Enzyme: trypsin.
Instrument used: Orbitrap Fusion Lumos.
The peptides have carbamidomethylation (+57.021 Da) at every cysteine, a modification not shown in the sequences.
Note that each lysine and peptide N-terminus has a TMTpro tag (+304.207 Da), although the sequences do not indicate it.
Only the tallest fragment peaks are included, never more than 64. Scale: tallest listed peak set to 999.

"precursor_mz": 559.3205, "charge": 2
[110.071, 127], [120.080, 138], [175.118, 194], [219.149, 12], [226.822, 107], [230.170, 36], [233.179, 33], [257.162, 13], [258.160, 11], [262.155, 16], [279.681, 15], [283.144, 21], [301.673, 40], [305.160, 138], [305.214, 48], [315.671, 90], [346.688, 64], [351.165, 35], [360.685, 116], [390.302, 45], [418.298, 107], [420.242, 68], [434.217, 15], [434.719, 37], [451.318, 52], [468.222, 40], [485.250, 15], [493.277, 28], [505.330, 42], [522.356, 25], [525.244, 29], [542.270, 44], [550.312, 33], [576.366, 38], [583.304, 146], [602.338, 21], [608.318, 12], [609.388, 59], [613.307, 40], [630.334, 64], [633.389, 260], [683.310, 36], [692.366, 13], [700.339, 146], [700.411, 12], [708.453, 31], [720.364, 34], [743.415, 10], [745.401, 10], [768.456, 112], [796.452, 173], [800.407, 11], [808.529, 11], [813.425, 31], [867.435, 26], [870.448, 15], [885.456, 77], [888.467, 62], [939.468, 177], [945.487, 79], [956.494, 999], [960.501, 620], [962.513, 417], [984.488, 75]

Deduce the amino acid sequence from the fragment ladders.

Since the precursor at m/z 559.3205 has charge 2+, its neutral mass is 1116.626 Da.

The y ladder begins at 19.018 (water plus a proton) and is read from the C-terminus:
y1 175.118: +156.100 = R
y3 485.250: +310.132 = a gap consistent with F + Y
y4 542.270: +57.020 = G
y5 613.307: +71.037 = A
y6 700.339: +87.032 = S
Gap from the last y ion to MH+: 417.29 = L/I with the terminal +304.21

b ladder as read from the N-terminus, with a proton (1.007) as the base:
b1 418.298: +417.291 = L/I with the terminal +304.21
b2 505.330: +87.032 = S
b3 576.366: +71.036 = A
b4 633.389: +57.023 = G
b5 796.452: +163.063 = Y
Taking water and the last b ion from MH+ leaves 303.17 = a gap consistent with F + R

Between the cleavages of b 796.452 and y 175.118, by the precursor mass: 147.07 = F

Sequence matched: ISAGYFR (theoretical mass 1116.625 Da). These steps cannot tell L from I.

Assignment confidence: very high, 99%
What each peak is: [(120.08, "immonium F"), (175.12, "y1"), (305.16, "y2-NH3"), (305.21, "cleaved tag"), (390.30, "a1"), (418.30, "b1"), (468.22, "y3-NH3"), (485.25, "y3"), (505.33, "b2"), (525.24, "y4-NH3"), (542.27, "y4"), (550.31, "prec-H2O++"), (576.37, "b3"), (613.31, "y5"), (633.39, "b4"), (683.31, "y6-NH3"), (700.34, "y6"), (768.46, "a5"), (796.45, "b5")]